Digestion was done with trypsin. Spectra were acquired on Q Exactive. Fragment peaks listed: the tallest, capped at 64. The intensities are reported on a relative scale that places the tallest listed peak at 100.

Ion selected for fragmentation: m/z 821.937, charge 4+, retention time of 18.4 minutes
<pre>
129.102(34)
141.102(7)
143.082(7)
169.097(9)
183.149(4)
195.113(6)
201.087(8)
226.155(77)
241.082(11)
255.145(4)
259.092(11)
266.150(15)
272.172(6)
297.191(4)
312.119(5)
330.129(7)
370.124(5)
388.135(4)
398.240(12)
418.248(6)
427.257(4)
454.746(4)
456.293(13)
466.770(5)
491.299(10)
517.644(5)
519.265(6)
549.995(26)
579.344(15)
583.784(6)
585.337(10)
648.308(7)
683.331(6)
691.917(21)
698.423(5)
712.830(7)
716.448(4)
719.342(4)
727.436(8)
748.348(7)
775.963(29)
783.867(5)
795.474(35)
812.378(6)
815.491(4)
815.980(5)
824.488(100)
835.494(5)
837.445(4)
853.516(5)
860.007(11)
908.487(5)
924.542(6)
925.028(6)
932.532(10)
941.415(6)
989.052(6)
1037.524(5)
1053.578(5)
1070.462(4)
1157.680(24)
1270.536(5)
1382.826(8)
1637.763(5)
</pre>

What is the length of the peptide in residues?
Length: 30 residues.

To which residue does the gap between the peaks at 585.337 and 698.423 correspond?
With a residue mass of 113.084, leucine or isoleucine (L/I) matches the gap of 113.086.

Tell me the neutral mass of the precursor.
Mass (neutral) 3283.719 Da, computed as (m/z − 1.00728) × 4.

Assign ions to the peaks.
[(141.102, "internal AP-CO"), (143.082, "b2"), (169.097, "internal AP"), (195.113, "internal PP"), (201.087, "internal EA"), (226.155, "internal PK"), (241.082, "internal EE-H2O"), (255.145, "y2-NH3"), (259.092, "internal EE"), (266.150, "internal APP"), (272.172, "y2"), (297.191, "b6 2+"), (312.119, "internal EEA-H2O"), (330.129, "internal EEA"), (370.124, "internal EEE-H2O"), (388.135, "internal EEE"), (398.240, "y7 2+"), (427.257, "internal LEAL"), (456.293, "y4"), (466.770, "y8 2+"), (491.299, "internal PPAPK"), (517.644, "y14 3+"), (549.995, "y15 3+"), (579.344, "y10 2+"), (585.337, "y5"), (691.917, "y12 2+"), (698.423, "y6"), (719.342, "b13 2+"), (727.436, "y13 2+"), (775.963, "y14 2+"), (783.867, "b14 2+"), (795.474, "y7"), (815.491, "y15-H2O 2+"), (815.980, "y15-NH3 2+"), (824.488, "y15 2+"), (860.007, "y16 2+"), (932.532, "y8"), (989.052, "y18 2+"), (1053.578, "y19 2+"), (1157.680, "y10"), (1382.826, "y12"), (1637.763, "b15")]

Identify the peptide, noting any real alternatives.
AAPKPKQEEAEEEEAPPAPKPKHPLEALPR (99%)

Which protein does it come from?
EF1G-domain-containing protein (CC77DRAFT_1063175, A0A177DGY9, Alternaria alternata), residues 232 to 261; number of other genes with the same peptide: 1.

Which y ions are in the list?
y2, y4, y5, y6, y7, y8, y10, y12, y13, y14, y15, y16, y18 and y19.